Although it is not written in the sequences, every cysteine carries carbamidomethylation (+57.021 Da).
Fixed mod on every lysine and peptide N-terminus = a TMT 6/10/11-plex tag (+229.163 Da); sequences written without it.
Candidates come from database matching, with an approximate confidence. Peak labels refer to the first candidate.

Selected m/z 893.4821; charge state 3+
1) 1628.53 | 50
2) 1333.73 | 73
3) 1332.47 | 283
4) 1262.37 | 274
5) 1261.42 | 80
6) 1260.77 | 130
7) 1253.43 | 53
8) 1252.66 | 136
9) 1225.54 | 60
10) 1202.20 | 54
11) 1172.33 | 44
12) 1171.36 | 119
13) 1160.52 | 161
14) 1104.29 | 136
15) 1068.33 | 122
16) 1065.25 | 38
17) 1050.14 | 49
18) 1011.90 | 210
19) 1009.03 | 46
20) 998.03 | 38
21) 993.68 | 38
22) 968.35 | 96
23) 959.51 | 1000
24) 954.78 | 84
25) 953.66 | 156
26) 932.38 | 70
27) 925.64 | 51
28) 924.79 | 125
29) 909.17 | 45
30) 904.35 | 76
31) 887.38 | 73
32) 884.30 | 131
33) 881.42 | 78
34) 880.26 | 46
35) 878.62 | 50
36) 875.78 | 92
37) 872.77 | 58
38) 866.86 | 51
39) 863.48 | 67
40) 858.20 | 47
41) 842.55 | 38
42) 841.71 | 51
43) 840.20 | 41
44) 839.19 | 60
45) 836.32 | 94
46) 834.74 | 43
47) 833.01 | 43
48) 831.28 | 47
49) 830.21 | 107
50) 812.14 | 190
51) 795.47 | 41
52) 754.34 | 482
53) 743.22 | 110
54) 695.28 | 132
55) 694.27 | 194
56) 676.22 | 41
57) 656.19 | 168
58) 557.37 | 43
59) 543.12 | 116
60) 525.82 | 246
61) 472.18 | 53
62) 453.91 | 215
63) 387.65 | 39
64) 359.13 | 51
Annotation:
* 387.65 = y(4)++
* 525.82 = y(6)++ +FE
* 754.34 = y(10)++
* 924.79 = y(13)++ +PED
* 968.35 = y(14)++ +S
* 1011.90 = y(15)++ +S
* 1068.33 = y(16)++ +L
* 1104.29 = y(17)++ +A
* 1160.52 = y(18)++ +L
* 359.13 = b(1) +E
* 472.18 = b(2) +L
* 543.12 = b(3) +A
* 656.19 = b(4) +L
* 743.22 = b(5) +S
* 830.21 = b(6) +S
* 1171.36 = b(9) +PED
* 1628.53 = b(13)
* 1252.66 = b(18)++
* 959.51 = y(14)-H2O++
* 812.14 = y(11)++ or b(6)-H2O
* 887.38 = prec-H2O+++
* 831.28 = b(6) isotope
* 1172.33 = b(9) isotope
Assignment: ELALSSPEDLTQDFEELKR - firm, 99%
PTMs: only the fixed ones
Molecular formula: C112[13C]8H194N26[15N]2O40
Monoisotopic mass: 2677.4216 Da
Error: +1.1 ppm
Share of listed intensity explained: 54%
Bond coverage: 10 of 18
Source protein: Microtubule-associated protein 1A (Map1a, Q9QYR6)
Protein's organism: Mus musculus
Precursor neutral mass: 2677.424 Da

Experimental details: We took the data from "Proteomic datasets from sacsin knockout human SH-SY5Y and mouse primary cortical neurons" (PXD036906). The sample analysed here came from Mus musculus. The proteins had been digested by trypsin. The method of fragmentation was CID. Expect fragment mass errors of up to 0.5 m/z.